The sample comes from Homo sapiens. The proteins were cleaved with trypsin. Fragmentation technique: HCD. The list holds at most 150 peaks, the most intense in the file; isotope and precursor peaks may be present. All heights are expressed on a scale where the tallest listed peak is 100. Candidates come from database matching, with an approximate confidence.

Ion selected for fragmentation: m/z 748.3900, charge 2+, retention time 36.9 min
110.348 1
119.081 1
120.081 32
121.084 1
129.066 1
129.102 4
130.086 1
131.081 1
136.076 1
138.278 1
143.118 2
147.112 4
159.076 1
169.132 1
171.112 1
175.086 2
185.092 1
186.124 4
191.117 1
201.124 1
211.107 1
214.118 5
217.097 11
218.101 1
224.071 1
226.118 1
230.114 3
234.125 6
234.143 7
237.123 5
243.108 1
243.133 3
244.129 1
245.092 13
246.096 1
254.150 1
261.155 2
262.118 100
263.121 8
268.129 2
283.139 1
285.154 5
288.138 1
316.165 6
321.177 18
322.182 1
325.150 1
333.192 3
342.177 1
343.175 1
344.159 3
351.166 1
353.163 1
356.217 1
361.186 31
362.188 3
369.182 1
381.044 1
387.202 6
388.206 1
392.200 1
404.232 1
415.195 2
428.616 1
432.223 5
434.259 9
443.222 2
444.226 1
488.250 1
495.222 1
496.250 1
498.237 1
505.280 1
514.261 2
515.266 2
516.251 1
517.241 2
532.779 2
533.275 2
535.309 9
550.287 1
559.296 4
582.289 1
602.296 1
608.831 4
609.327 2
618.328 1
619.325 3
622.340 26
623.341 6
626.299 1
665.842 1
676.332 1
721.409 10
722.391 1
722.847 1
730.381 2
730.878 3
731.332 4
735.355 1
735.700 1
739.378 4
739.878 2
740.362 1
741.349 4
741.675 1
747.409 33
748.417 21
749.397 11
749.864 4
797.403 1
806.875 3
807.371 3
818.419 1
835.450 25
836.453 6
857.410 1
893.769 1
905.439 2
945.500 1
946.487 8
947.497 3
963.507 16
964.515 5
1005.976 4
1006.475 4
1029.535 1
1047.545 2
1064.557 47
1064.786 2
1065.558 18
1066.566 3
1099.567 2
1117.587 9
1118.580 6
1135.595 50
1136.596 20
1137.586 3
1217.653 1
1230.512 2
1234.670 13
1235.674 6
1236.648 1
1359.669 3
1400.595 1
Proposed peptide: FNVATQNVSTLSSK
Probability: 99%
Modifications: none; Theoretical neutral mass: 1494.7678 Da; Protein match: Sentrin-specific protease 5 (SENP5, Q96HI0); Residues: 82-95; Organism: Homo sapiens; Measured neutral mass: 1494.765 Da
Explained peaks: 120.08 -> imm F; 121.08 -> imm F iso1; 129.10 -> y1-H2O; 130.09 -> y1-NH3; 143.12 -> internal-VA-CO; 147.11 -> y1; 171.11 -> internal-VA; 186.12 -> internal-NV-CO; 201.12 -> internal-LS; 214.12 -> internal-NV; 230.11 -> internal-TQ; 234.13 -> a2; 234.14 -> y2; 243.11 -> internal-QN; 245.09 -> b2-NH3; 246.10 -> b2-NH3 iso1; 262.12 -> b2; 263.12 -> b2 iso1; 285.15 -> internal-NVA; 321.18 -> y3; 322.18 -> y3 iso1; 333.19 -> a3; 342.18 -> internal-QNV; 343.18 -> b3-H2O; 344.16 -> b3-NH3; 361.19 -> b3; 362.19 -> b3 iso1; 415.20 -> b4-NH3; 432.22 -> b4; 434.26 -> y4; 443.22 -> internal-TQNV; 532.78 -> y10++; 535.31 -> y5; 559.30 -> y11-H2O++; 608.83 -> y12-H2O++; 609.33 -> y12-H2O++ iso1; 622.34 -> y6; 623.34 -> y6 iso1; 721.41 -> y7; 739.38 -> prec-H2O++; 739.88 -> prec-H2O++ iso1; 818.42 -> y8-NH3; 835.45 -> y8; 836.45 -> y8 iso1; 857.41 -> b8-NH3; 945.50 -> y9-H2O; 946.49 -> y9-NH3; 947.50 -> y9-NH3 iso1; 963.51 -> y9; 964.52 -> y9 iso1; 1064.56 -> y10; 1065.56 -> y10 iso1; 1066.57 -> y10 iso2; 1117.59 -> y11-H2O; 1135.60 -> y11; 1136.60 -> y11 iso1; 1234.67 -> y12; 1235.67 -> y12 iso1